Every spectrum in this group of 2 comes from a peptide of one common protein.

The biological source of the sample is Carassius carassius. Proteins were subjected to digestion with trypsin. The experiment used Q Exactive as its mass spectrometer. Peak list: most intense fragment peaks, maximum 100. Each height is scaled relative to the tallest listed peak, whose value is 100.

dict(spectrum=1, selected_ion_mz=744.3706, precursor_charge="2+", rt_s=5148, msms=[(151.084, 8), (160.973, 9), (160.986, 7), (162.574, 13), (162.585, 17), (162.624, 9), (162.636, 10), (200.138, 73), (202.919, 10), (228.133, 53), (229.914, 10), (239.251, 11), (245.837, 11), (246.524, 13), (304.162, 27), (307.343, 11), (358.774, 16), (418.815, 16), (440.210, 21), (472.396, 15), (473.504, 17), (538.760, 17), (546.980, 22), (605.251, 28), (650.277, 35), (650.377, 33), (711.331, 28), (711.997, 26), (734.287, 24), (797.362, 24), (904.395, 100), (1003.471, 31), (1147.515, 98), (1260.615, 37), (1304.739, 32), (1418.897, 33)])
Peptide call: NILGSVGIEADDER
Reliability: confident, 99%
Not ruled out: none in contention
Assigned peaks:
m/z 904.395: y8
m/z 1147.515: y11
m/z 200.138: a2
m/z 228.133: b2
m/z 1260.615: y12
m/z 1003.471: y9
m/z 605.251: y5
m/z 304.162: y2
m/z 734.287: y6

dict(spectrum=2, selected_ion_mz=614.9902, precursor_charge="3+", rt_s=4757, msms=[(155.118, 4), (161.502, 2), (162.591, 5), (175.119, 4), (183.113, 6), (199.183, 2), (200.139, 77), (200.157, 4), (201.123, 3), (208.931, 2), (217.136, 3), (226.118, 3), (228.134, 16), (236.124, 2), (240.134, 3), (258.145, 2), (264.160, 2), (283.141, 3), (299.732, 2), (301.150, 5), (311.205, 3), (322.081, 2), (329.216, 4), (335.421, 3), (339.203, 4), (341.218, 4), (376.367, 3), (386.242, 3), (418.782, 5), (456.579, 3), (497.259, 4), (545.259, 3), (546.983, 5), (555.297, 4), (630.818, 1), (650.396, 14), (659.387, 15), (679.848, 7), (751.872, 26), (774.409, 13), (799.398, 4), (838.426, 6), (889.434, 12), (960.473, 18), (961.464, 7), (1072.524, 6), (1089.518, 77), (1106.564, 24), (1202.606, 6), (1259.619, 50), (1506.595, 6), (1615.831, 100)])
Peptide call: NILGSVGIEADDERLNK
Reliability: confident, 99%
Not ruled out: none in contention
Assigned peaks:
m/z 1615.831: y15
m/z 1089.518: y9
m/z 200.139: a2
m/z 1259.619: y11
m/z 751.872: y14^2
m/z 960.473: y8
m/z 228.134: b2
m/z 659.387: y5
m/z 774.409: y6
m/z 889.434: y7
m/z 679.848: y12^2
m/z 1202.606: y10
m/z 301.150: int(GSVG)
m/z 341.218: b3
m/z 545.259: y9^2
m/z 240.134: int(LGS-H2O)
m/z 258.145: int(LGS)

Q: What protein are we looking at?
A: Large ribosomal subunit protein P2 (LOC113050277, A0A6P6KCL1, Carassius auratus).

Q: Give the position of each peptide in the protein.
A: NILGSVGIEADDER (25-38), NILGSVGIEADDERLNK (25-41).

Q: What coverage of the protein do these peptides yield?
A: Coverage 15% (17/116 residues).